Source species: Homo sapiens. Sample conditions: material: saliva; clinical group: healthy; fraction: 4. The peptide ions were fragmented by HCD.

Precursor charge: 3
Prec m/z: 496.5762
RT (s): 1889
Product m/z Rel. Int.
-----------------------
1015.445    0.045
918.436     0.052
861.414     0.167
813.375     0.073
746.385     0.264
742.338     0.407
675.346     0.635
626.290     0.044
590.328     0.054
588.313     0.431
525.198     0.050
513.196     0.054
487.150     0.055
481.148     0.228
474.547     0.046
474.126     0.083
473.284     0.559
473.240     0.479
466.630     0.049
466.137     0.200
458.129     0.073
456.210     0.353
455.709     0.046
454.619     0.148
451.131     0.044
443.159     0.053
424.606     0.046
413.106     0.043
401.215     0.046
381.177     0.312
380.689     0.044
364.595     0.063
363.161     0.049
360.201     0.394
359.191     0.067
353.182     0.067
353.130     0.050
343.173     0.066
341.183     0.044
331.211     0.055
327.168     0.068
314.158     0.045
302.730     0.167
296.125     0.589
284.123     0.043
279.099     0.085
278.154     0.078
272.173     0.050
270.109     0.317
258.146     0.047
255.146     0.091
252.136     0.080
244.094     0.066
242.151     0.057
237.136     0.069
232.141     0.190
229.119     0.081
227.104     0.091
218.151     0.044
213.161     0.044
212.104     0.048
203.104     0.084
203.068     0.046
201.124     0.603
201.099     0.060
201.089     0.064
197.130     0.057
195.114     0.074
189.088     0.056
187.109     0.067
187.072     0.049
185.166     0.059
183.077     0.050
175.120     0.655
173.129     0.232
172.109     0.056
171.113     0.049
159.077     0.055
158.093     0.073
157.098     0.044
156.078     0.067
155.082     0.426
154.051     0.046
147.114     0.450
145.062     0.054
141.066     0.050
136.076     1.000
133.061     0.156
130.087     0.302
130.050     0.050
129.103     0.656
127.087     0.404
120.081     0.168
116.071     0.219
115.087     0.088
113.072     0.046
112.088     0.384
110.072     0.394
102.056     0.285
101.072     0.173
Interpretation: KTENPGDASDLQGR, 99%
PTMs: none
Formula: C59H98N20O25
Monoisotopic mass: 1486.7012 Da
Error: +3.7 ppm
Matched intensity: 39%
Backbone bonds with an ion: 11 of 13
Source protein: Periplakin (PPL, O60437)
Protein positions: 492-505
Taxon: Homo sapiens
Measured neutral mass: 1486.707 Da
Assignments:
- 101.072: imm. Q
- 102.056: imm. E
- 112.088: imm. R-NH3
- 158.093: y1-NH3+
- 175.120: y1+
- 232.141: y2+
- 244.094: GDA internal
- 270.109: PGD internal
- 314.158: b6++
- 341.183: b3-H2O+
- 343.173: y3-NH3+
- 359.191: b3+
- 360.201: y3+
- 363.161: b7-NH3++
- 456.210: b4-NH3+
- 473.240: b4+
- 473.284: y4+
- 588.313: y5+
- 675.346: y6+
- 742.338: b7+
- 746.385: y7+
- 813.375: b8+
- 861.414: y8+
- 918.436: y9+
- 1015.445: b10+